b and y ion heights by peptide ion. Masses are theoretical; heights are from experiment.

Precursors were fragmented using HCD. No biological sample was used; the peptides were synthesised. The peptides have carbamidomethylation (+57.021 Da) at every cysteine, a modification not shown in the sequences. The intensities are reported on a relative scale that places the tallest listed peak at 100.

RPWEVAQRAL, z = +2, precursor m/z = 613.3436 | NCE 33
132.1019	9	y1
203.1390	13	y2
254.1611	9	b2
359.2401	7	y3
440.2405	4	b3
512.2778	63	b8²⁺
535.2931	20	y9²⁺
547.7963	30	b9²⁺
558.3358	11	y5
569.2831	31	b4
657.4042	28	y6
668.3515	29	b5
739.3886	32	b6
786.4468	22	y7
867.4471	33	b7
972.5261	26	y8
1069.5789	100	y9

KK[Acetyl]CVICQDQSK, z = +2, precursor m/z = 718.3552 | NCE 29
147.1128	11	y1
234.1448	32	y2
299.2078	42	b2
362.2034	23	y3
416.2144	1	b6²⁺
459.2384	10	b3
477.2303	18	y4
537.7571	4	b8²⁺
558.3068	16	b4
601.7864	1	b9²⁺
605.2889	13	y5
645.3025	8	b10²⁺
654.3077	37	y10²⁺
671.3909	40	b5
765.3196	66	y6
831.4216	13	b6
878.4036	45	y7
959.4801	11	b7
977.4720	34	y8
1074.5071	36	b8
1137.5027	100	y9
1202.5657	14	b9
1289.5977	10	b10
1307.6083	43	y10

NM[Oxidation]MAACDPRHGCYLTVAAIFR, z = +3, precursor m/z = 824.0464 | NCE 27
175.1190	2	y1
262.0856	11	b2
393.1261	10	b3
464.1632	5	b4
535.2003	3	b5
577.3456	4	y5
676.4141	3	y6
704.3637	2	y12²⁺
709.2650	1	b12²⁺
777.4617	6	y7
790.7967	2	b13²⁺
810.2579	3	b7
830.9407	100	y14²⁺
847.3387	1	b14²⁺
888.4541	2	y15²⁺
890.5458	2	y8
968.4695	11	y16²⁺
1003.9880	21	y17²⁺
1039.5066	26	y18²⁺
1053.6091	2	y9
1105.0269	13	y19²⁺
1270.6613	2	y11

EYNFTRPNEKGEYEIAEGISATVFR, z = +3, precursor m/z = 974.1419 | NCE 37
175.1190	68	y1
293.1132	44	b2
322.1874	11	y2
406.1903	4	b6²⁺
407.1561	15	b3
421.2558	4	y3
522.3035	12	y4
593.3406	13	y5
668.8177	7	b11²⁺
680.3726	54	y6
733.3389	14	b12²⁺
793.4567	12	y7
811.3734	32	b6
814.8706	3	b13²⁺
850.4781	87	y8
979.5208	64	y9
1022.4690	9	b8
1050.5579	100	y10
1055.5262	3	y19²⁺
1151.5116	23	b9
1163.6418	39	y11
1257.6348	4	y22²⁺
1279.6066	10	b10
1292.6844	18	y12
1314.6562	5	y23²⁺
1336.6281	8	b11
1455.7478	8	y13
1584.7904	4	y14

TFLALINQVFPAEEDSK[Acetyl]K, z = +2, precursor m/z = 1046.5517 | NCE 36
147.1128	5	y1
249.1234	64	b2
317.2183	16	y2
362.2074	66	b3
404.2504	25	y3
433.2445	41	b4
519.2773	16	y4
546.3286	20	b5
648.3199	19	y5
777.3625	16	y6
848.3996	5	y7
945.4524	100	y8
1092.5208	52	y9
1191.5892	15	y10
1433.6907	7	y12

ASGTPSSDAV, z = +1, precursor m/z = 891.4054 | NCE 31
159.0764	3	b2
189.1234	3	y2
317.1456	9	b4
414.1983	3	b5
575.2672	100	y6
676.3148	4	y7
703.2893	5	b8
774.3264	4	b9